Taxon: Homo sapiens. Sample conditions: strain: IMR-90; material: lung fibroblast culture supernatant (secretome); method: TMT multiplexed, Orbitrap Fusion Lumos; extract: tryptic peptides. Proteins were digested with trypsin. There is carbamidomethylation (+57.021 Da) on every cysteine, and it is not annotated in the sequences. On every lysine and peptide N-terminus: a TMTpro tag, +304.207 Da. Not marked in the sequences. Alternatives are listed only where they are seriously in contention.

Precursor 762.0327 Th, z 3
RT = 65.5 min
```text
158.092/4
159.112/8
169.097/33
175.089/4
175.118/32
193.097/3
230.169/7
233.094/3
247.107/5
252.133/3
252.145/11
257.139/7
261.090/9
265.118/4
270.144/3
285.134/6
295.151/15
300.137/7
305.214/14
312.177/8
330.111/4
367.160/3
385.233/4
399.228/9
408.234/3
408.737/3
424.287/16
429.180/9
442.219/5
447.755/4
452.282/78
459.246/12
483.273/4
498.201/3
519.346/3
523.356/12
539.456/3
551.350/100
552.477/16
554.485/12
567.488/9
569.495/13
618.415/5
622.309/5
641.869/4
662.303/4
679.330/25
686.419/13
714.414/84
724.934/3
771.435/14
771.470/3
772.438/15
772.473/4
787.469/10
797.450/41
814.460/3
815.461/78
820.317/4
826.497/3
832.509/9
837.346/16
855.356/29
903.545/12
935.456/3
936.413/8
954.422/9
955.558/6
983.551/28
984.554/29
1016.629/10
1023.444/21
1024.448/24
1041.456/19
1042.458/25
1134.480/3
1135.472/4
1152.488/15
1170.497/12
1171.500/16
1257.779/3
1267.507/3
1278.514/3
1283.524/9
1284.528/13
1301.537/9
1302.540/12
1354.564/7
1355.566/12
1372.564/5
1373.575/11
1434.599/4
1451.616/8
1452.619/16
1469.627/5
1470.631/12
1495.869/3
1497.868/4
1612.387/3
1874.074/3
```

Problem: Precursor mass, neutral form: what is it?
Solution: Neutral mass: 2283.076 Da; formula: (m/z − 1.00728) × 3.

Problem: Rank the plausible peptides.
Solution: FVYTPAM[Oxidation]ESVCGYFHR
Chance of being right: 99%

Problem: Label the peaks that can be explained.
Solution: 175.118 [y1+], 312.177 [y2+], 459.246 [y3+], 622.309 [y4+], 679.330 [y5+], 1301.537 [y10+], 1372.564 [y11+], 1469.627 [y12+], 452.282 [b1+], 551.350 [b2+], 714.414 [b3+], 815.461 [b4+], 983.551 [b6+], 158.092 [y1-NH3+], 295.151 [y2-NH3+], 442.219 [y3-NH3+], 662.303 [y5-NH3+], 1283.524 [y10-H2O+], 1354.564 [y11-H2O+], 1451.616 [y12-H2O+], 797.450 [b4-H2O+], 424.287 [a1+], 523.356 [a2+], 686.419 [a3+], 787.469 [a4+], 955.558 [a6+], 169.097 [PA internal], 247.107 [YT-H2O internal], 252.133 [TPA-H2O internal], 257.139 [FH-CO internal], 265.118 [YT internal], 270.144 [TPA internal], 285.134 [FH internal], 305.214 [whole tag], 984.554 [b6+ iso1], 1284.528 [y10-H2O+ iso1], 1302.540 [y10+ iso1], 1355.566 [y11-H2O+ iso1]

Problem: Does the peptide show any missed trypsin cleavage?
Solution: None.